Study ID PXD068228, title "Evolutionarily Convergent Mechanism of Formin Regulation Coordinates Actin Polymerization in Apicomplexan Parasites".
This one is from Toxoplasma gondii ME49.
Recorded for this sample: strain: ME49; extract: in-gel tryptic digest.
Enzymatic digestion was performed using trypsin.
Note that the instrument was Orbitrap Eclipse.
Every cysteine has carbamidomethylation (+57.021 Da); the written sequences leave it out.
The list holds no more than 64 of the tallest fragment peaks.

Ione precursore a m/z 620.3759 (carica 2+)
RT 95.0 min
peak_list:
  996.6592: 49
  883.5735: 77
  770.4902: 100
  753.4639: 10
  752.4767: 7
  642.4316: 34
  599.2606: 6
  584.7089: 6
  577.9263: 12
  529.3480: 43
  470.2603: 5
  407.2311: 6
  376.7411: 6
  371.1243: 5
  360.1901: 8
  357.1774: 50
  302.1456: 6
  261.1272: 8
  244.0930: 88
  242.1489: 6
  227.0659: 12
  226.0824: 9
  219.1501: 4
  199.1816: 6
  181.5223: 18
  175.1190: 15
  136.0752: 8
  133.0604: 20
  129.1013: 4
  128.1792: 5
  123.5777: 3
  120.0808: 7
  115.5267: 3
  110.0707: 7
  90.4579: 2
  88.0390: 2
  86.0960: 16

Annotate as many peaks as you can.
175.12 -> y1; 529.35 -> y5; 642.43 -> y6; 770.49 -> y7; 883.57 -> y8; 996.66 -> y9; 244.09 -> b2; 357.18 -> b3; 470.26 -> b4; 753.46 -> y7-NH3; 226.08 -> b2-H2O; 227.07 -> b2-NH3; 88.04 -> a1; 242.15 -> internal QL; 86.10 -> L/I immonium

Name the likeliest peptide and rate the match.
DQLIQIGALLR
Probability: 0.99

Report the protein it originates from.
Histidine acid phosphatase superfamily protein (TGME49_204080, S8F8Z3), residues 546 to 556.

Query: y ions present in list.
y1, y5, y6, y7, y8 and y9.

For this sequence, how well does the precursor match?
Against the calculated m/z of 620.3746, the error is +2.1 ppm.

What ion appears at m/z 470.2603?
m/z 470.2603 corresponds to b4, i.e. the first 4 residues (DQLI), charge 1+.